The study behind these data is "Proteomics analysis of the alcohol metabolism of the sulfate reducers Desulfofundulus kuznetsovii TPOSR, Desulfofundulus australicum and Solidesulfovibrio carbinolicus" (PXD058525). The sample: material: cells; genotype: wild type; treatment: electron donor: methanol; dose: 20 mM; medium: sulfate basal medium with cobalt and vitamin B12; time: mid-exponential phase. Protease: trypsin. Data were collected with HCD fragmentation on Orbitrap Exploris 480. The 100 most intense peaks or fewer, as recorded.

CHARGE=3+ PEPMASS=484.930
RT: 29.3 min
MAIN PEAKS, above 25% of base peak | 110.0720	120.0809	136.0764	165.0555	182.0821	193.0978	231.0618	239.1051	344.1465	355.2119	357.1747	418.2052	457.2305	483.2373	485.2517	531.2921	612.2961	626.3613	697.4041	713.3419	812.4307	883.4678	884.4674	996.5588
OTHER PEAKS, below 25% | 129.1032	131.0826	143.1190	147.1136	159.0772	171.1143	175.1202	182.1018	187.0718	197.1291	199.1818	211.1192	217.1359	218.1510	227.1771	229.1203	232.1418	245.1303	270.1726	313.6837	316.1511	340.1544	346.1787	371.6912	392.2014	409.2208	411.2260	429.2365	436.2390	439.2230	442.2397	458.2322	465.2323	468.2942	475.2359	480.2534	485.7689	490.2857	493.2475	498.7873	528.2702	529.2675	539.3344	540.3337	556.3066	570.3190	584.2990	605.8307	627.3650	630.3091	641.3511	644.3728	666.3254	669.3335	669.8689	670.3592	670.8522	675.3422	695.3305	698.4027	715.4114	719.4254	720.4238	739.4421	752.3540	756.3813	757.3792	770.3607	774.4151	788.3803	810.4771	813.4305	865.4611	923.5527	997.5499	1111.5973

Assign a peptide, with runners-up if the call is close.
IN[Deamidated]DLLADASALHAK (confidence 0.98)

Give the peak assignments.
147.1136 y1
218.1510 y2
355.2119 y3
468.2942 y4
539.3344 y5
270.1726 y5²⁺
626.3613 y6
313.6837 y6²⁺
697.4041 y7
812.4307 y8
883.4678 y9
442.2397 y9²⁺
996.5588 y10
498.7873 y10²⁺
670.3592 y13²⁺
229.1203 b2
344.1465 b3
457.2305 b4
570.3190 b5
641.3511 b6
756.3813 b7
129.1032 y1-H2O
865.4611 y9-H2O
439.2230 b4-H2O
316.1511 a3
429.2365 a4
409.2208 internal SALH
110.0720 immonium H
458.2322 b4 isotope
540.3337 y5 isotope
627.3650 y6 isotope
698.4027 y7 isotope
757.3792 b7 isotope
813.4305 y8 isotope
884.4674 y9 isotope

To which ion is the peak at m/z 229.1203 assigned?
m/z 229.1203 is b2: the first 2 residues (IN), charge 1+.